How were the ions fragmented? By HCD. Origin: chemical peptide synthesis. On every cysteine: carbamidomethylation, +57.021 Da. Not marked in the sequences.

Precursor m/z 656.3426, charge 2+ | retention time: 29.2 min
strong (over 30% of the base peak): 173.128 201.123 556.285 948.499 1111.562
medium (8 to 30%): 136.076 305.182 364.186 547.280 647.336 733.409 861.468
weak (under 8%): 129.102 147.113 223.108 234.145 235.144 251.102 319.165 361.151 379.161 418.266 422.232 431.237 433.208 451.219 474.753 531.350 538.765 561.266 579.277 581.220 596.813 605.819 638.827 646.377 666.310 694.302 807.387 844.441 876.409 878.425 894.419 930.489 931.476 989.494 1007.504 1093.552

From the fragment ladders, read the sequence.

With m/z 656.3426 and charge 2+, the precursor has a neutral mass of 1310.671 Da.

y series, C-terminal end first, starting from the mass of water plus a proton (19.018):
y1 147.113: +128.095 = K
y2 234.145: +87.032 = S
y3 305.182: +71.037 = A
y4 418.266: +113.084 = L/I
y5 531.350: +113.084 = L/I
y6 646.377: +115.027 = D
y7 733.409: +87.032 = S
y8 861.468: +128.059 = Q
y9 948.499: +87.031 = S
y10 1111.562: +163.063 = Y
Remaining mass between the last y ion and MH+: 200.12 = a gap that fits L/I + S, or T + V (order open)

b series | from N-terminus | start H+ (1.007):
b2 201.123: +200.116 = a gap that fits L/I + S, or T + V (order open)
b3 364.186: +163.063 = Y
b4 451.219: +87.033 = S
b5 579.277: +128.058 = Q
b6 666.310: +87.033 = S
b8 894.419: +228.109 = a gap that fits D + L/I, or E + V, or M + P (order open)
b9 1007.504: +113.085 = L/I
What is left from the last b ion to MH+ less water: 286.16 = a stretch that the mass alone does not identify

Combined: <gap 200.116>YSQSDLLASK. These steps give only the mass of each gap. Mass does not tell L from I, so L stands for either.

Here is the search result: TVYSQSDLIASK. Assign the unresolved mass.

The gap of 200.116 is TV, calculated 200.116.
The whole peptide comes to 1310.672 Da, against 1310.671 measured.

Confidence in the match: almost certain
Explained peaks:
  147.113 y1
  234.145 y2
  305.182 y3
  418.266 y4
  531.350 y5
  646.377 y6
  733.409 y7
  861.468 y8
  431.237 y8²⁺
  948.499 y9
  474.753 y9²⁺
  1111.562 y10
  556.285 y10²⁺
  605.819 y11²⁺
  201.123 b2
  364.186 b3
  451.219 b4
  579.277 b5
  666.310 b6
  894.419 b8
  1007.504 b9
  129.102 y1-H2O
  844.441 y8-NH3
  422.232 y8-H2O²⁺
  930.489 y9-H2O
  931.476 y9-NH3
  1093.552 y10-H2O
  547.280 y10-H2O²⁺
  596.813 y11-H2O²⁺
  433.208 b4-H2O
  561.266 b5-H2O
  876.409 b8-H2O
  989.494 b9-H2O
  173.128 a2
  647.336 prec-H2O²⁺
  223.108 int(YS-CO)
  251.102 int(YS)
  361.151 int(YSQ-H2O)
  379.161 int(YSQ)
  136.076 immonium Y